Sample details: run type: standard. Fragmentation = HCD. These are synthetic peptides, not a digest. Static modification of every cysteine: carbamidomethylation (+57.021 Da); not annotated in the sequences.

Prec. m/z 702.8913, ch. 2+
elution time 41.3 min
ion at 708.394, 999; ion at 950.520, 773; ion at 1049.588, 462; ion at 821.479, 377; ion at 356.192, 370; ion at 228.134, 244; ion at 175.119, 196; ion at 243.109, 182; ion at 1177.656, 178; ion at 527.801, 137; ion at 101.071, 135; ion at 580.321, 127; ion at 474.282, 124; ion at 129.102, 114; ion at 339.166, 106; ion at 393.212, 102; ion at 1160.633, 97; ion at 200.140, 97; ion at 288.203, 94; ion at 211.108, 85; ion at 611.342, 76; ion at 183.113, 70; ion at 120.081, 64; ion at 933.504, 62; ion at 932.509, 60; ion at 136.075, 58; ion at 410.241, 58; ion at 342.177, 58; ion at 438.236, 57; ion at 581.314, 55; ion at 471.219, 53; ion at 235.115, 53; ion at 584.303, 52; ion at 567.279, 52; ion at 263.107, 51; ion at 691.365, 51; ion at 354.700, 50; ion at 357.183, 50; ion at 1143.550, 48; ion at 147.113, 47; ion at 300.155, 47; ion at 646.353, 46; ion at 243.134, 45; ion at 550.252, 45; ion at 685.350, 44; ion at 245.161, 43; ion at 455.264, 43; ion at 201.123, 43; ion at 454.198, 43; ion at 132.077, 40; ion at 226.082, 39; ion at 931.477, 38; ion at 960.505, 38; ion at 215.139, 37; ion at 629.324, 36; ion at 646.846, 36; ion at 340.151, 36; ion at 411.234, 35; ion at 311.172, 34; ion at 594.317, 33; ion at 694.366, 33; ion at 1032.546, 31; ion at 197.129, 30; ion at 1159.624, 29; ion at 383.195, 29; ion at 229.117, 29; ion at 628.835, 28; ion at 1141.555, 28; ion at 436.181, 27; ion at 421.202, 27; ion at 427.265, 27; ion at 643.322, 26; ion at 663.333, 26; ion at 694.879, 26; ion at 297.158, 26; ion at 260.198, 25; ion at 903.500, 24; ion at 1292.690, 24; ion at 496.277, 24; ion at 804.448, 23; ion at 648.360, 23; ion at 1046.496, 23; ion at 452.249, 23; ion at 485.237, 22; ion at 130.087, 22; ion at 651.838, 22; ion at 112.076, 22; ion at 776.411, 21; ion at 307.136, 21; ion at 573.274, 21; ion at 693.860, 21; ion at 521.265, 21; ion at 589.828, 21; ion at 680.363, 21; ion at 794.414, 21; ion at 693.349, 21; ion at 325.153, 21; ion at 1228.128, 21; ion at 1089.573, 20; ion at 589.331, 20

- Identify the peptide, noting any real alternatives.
    LNQVELPHWLR (confidence 99%)

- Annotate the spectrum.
  y1 175.119 | y2 288.203 | y3 474.282 | y4 611.342 | y5 708.394 | y5++ 354.700 | y6 821.479 | y7 950.520 | y8 1049.588 | y9 1177.656 | y9++ 589.331 | y10++ 646.353 | b2 228.134 | b3 356.192 | b4 455.264 | b5 584.303 | y4-NH3 594.317 | y5-NH3 691.365 | y6-NH3 804.448 | y7-H2O 932.509 | y9-H2O++ 580.321 | b2-NH3 211.108 | b3-NH3 339.166 | b4-NH3 438.236 | b5-NH3 567.279 | b6-NH3 680.363 | a2 200.140 | a4 427.265 | internal-VE-CO 201.123 | internal-EL-CO 215.139 | internal-VE 229.117 | internal-NQ 243.109 | internal-EL 243.134 | internal-NQV 342.177 | internal-PHW 421.202 | internal-NQVE 471.219 | Imm-Q 101.071 | y9++ 13C 589.828 | y7-H2O 13C 933.504

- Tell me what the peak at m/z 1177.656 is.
  That peak, m/z 1177.656, is y9: the last 9 residues (QVELPHWLR), charge 1+.

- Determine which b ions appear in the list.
  b2, b3, b4 and b5.

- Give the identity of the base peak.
  mz=708.394; ion=y5; description=the last 5 residues (PHWLR), charge 1+